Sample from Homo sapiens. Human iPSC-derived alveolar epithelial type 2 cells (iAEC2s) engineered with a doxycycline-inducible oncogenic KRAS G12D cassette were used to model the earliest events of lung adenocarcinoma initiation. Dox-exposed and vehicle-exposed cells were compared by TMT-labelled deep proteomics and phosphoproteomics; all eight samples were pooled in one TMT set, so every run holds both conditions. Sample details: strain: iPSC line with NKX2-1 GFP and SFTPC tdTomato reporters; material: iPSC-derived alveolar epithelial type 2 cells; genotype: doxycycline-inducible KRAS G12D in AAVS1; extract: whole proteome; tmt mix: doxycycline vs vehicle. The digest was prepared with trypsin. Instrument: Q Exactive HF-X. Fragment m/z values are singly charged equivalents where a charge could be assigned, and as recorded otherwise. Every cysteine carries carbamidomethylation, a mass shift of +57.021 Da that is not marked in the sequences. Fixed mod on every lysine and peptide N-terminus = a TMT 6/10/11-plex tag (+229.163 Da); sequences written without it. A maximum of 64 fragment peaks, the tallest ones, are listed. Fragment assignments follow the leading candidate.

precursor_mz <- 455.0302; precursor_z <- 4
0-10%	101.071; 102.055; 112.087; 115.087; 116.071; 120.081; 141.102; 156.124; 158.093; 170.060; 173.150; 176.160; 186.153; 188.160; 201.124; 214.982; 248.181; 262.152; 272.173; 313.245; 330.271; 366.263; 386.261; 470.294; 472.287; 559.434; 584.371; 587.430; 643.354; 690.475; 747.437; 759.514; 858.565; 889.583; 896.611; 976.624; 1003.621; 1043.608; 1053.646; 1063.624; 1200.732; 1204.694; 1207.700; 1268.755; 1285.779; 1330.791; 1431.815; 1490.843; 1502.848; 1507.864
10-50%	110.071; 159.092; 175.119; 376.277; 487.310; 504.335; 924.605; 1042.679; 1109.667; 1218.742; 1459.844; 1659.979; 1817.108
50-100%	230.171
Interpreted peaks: 101.071: immonium Q; 102.055: immonium E; 112.087: immonium R-NH3; 159.092: immonium W; 230.171: whole tag; 376.277: y1; 470.294: b2-NH3; 504.335: y2; 584.371: b3; 747.437: y4; 924.605: b4-NH3; 1053.646: b5-NH3; 1330.791: y7; 1817.108: parent
Best candidate: TRPKEGWQK
Match confidence: 0.99
Modifications: only the fixed ones; Error: -0.6 ppm; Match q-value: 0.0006; Protein: DAZ-associated protein 1 (DAZAP1, Q96EP5); Protein positions: 95-103; Precursor neutral mass: 1816.092 Da; Order not shown by the fragments: T1-R2, K4-E5, G6-W7